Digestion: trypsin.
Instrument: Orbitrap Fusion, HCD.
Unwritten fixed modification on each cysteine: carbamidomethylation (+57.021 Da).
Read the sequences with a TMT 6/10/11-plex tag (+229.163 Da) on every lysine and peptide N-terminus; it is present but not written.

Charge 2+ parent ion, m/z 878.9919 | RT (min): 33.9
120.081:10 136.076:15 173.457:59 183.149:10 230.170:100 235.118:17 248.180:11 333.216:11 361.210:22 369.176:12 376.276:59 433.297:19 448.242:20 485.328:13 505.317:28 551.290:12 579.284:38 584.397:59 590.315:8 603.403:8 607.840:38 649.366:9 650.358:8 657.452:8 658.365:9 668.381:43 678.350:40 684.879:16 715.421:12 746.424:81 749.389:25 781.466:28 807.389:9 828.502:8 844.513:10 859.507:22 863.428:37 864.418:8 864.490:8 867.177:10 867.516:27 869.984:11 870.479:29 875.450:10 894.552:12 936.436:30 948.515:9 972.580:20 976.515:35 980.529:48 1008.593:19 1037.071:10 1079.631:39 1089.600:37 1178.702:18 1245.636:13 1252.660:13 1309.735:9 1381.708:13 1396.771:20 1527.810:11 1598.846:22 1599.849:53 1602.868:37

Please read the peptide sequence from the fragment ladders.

In neutral form, the 2+ precursor at m/z 878.9919 has a mass of 1755.969 Da.

Here is the y series, read from the C-terminus and starting from water plus a proton (19.018):
y1 376.276: +357.258 = K(+229.16)
y2 505.317: +129.041 = E
y3 668.381: +163.064 = Y
y4 781.466: +113.085 = L/I
y5 894.552: +113.086 = L/I
y6 1008.593: +114.041 = N
y7 1079.631: +71.038 = A
y8 1178.702: +99.071 = V
y9 1309.735: +131.033 = M
y10 1396.771: +87.036 = S
Intact peptide (MH+) less the final y ion: 360.21 = M with the terminal +229.16

In the b series, reading runs from the N-terminus and begins at a proton (1.007):
b1 361.210: +360.203 = M with the terminal +229.16
b2 448.242: +87.032 = S
b3 579.284: +131.042 = M
b4 678.350: +99.066 = V
b5 749.389: +71.039 = A
b6 863.428: +114.039 = N
b7 976.515: +113.087 = L/I
b8 1089.600: +113.085 = L/I
b9 1252.660: +163.060 = Y
b10 1381.708: +129.048 = E
Difference between MH+ less water and the last b ion: 357.26 = K(+229.16)

Record: peptide MSMVANLLYEK, matched; mass 1755.967 Da, calculated. The mass differences alone cannot distinguish L from I.

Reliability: 99%
Ion assignments:
136.08	imm. Y
230.17	tag ion
333.22	a1
361.21	b1
376.28	y1
448.24	b2
505.32	y2
551.29	a3
579.28	b3
650.36	a4
668.38	y3
678.35	b4
749.39	b5
781.47	y4
863.43	b6
869.98	parent-H2O++
870.48	parent-NH3++
894.55	y5
948.52	a7
976.52	b7
1008.59	y6
1079.63	y7
1089.60	b8
1178.70	y8
1252.66	b9
1309.74	y9
1381.71	b10
1396.77	y10